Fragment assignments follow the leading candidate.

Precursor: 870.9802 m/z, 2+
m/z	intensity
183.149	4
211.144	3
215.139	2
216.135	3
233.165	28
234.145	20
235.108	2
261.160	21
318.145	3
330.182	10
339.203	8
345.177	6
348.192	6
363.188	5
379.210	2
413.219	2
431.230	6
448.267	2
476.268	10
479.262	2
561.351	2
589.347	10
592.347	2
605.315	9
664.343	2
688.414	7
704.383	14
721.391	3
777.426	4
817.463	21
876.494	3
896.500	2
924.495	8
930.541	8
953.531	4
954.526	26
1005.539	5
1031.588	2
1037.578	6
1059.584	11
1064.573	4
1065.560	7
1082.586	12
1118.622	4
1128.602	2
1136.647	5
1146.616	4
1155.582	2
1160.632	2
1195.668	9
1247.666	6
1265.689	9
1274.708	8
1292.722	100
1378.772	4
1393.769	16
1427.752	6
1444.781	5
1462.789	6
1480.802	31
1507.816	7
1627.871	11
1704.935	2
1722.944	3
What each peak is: y11 (1292.72) | y13 (1480.80) | a2 (233.17) | y8 (954.53) | b2 (261.16) | y7 (817.46) | y2 (234.15) | y12 (1393.77) | y6 (704.38) | y9 (1082.59) | y14 (1627.87) | int PLQHI (589.35) | b3-H2O (330.18) | y4 (476.27) | b11 (1265.69) | y5 (605.32) | y10 (1195.67) | int PLQ (339.20) | y11-H2O (1274.71) | b8 (924.50) | int PLQHIV (688.41) | b13 (1507.82) | y9-NH3 (1065.56) | b4-H2O (431.23) | y3-H2O (345.18) | y13-H2O (1462.79) | b3 (348.19) | b9 (1037.58) | y3 (363.19) | b10 (1136.65) | b12 (1378.77) | y9-H2O (1064.57) | int PL-CO (183.15) | y2-H2O (216.14) | int PL (211.14) | int LQH (379.21) | int HIVE (479.26) | int FS (235.11) | a8 (896.50)
Candidate: IFSTPLQHIVELESK (confidence 99%)
Molecular formula: C80H129N19O24; Precursor error: +0.0 ppm; Backbone bonds with an ion: 13 of 14; Protein: Acetyl-CoA carboxylase (ACC1, Q00955); Species: Saccharomyces cerevisiae; Cleavage: one end was not made by the enzyme; Stretches of unproven order: S14-K15

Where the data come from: The specimen is from Saccharomyces cerevisiae. Recorded for this sample: material: affinity pull-down eluate. Proteolytic enzyme: trypsin. The instrument was Orbitrap Fusion Lumos. The peak lists were processed by MaxQuant, which moves fragments of known charge to their 1+ m/z.